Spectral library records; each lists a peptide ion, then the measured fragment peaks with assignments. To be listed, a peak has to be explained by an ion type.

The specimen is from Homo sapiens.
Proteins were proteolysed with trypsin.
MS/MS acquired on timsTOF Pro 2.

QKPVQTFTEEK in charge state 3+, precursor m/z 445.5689
240.137 : 8.1 [b2-NH3], 249.121 : 5.4 [TF internal], 276.156 : 12.5 [y2], 337.188 : 5.6 [b3-NH3], 405.196 : 21.1 [y3],
436.251 : 7.3 [b4-NH3], 506.239 : 55.6 [y4], 653.312 : 74.1 [y5], 754.360 : 100.0 [y6], 865.396 : 11.5 [y7-NH3],
912.485 : 6.8 [b8-H2O], 963.485 : 11.6 [y8-H2O], 981.487 : 22.4 [y8]
P(correct): 0.99